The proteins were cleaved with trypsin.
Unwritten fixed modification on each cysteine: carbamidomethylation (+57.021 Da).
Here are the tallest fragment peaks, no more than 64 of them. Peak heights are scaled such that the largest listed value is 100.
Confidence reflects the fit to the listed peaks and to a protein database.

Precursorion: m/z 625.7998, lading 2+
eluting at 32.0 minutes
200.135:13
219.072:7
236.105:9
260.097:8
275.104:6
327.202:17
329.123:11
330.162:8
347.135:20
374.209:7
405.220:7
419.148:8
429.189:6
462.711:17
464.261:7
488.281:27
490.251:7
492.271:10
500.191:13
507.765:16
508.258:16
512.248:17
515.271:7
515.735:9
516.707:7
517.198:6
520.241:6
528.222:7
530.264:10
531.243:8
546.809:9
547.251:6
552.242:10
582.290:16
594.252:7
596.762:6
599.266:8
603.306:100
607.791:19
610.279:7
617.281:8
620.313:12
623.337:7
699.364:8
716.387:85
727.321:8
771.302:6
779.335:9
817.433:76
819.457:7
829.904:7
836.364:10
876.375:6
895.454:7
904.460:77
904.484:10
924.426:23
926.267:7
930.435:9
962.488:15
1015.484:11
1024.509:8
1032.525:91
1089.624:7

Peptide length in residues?
Length: 11 residues.

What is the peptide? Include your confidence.
SMQSTLDAEIR
P(correct): 99%

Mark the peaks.
b3-H2O 329.123, int TLD 330.162, b3 347.135, y4 488.281, y9-H2O^2+ 507.765, y9-NH3^2+ 508.258, b5-H2O 517.198, y10^2+ 582.290, y5 603.306, p-NH3^2+ 617.281, y6-NH3 699.364, y6 716.387, y7 817.433, y8 904.460, y9-NH3 1015.484, y9 1032.525

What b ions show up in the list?
b3.

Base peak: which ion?
The m/z 603.306 peak is y5, meaning the last 5 residues (DAEIR), charge 1+.